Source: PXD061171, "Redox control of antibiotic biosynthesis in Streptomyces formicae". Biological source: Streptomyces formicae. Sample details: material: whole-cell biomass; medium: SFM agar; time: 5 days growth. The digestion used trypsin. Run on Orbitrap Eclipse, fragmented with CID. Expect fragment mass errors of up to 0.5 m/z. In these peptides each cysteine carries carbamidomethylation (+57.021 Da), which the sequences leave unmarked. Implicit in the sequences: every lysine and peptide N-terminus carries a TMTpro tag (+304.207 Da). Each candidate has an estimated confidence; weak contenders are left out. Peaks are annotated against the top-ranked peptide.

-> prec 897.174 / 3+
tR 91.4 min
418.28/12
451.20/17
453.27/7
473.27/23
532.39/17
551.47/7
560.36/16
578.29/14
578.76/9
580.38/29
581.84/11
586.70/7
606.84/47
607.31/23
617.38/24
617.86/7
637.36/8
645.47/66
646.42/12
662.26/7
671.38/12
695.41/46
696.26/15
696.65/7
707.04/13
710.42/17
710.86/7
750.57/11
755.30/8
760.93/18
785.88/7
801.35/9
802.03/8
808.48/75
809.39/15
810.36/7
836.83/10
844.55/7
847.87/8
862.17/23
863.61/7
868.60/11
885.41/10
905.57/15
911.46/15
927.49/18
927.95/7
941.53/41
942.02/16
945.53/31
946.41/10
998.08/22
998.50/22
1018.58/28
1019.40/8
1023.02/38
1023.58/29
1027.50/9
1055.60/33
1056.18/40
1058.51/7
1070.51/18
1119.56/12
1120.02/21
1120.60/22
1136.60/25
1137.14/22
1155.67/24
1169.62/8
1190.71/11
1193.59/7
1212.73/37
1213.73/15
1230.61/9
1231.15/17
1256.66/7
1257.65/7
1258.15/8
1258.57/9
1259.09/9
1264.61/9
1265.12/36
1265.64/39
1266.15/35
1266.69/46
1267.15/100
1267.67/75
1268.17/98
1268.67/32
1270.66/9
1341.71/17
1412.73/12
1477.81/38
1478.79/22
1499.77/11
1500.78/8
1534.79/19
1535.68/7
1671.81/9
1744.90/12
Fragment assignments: b1 = 418.28, y1 = 451.20, b5^2 = 453.27, y5^2 = 473.27, b2 = 532.39, y2 = 580.38, y8^2 = 606.84, a3 = 617.38, b3 = 645.47, b3 M+1 = 646.42, y9^2 = 671.38, y3 = 695.41, y3 M+1 = 696.26, y10^2 = 707.04, y11^2 = 750.57, y12^2 = 785.88, y4 = 808.48, y4 M+1 = 809.39, y13^2 = 836.83, b5 = 905.57, y5-H2O = 927.49, b15^2 = 941.53, y5 = 945.53, y5 M+1 = 946.41, b16^2 = 998.08, b6 = 1018.58, b6 M+1 = 1019.40, y16^2 = 1023.02, b17^2 = 1055.60, y6 = 1058.51, b18^2 = 1120.02, y18^2 = 1136.60, y7 = 1155.67, b8 = 1190.71, y8 = 1212.73, y8 M+1 = 1213.73, y9 = 1341.71, y10 = 1412.73, b11 = 1477.81, b11 M+1 = 1478.79, y11 = 1499.77, y11 M+1 = 1500.78, b12 = 1534.79, b12 M+1 = 1535.68, y13 = 1671.81, b14 = 1744.90
Interpretation: INLPYITASAEGPLHLDEK
Estimated confidence: 0.99
Mods: only the fixed ones
Theoretical neutral mass: 2688.4984 Da
Explained intensity: 49%
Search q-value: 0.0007
From protein: Chaperone protein DnaK (dnaK, A0ABY3WRG9)
Protein positions: 257-275
Protein's organism: Streptomyces formicae
Specificity: one end was not made by the enzyme
Order not shown by the fragments: P4-Y5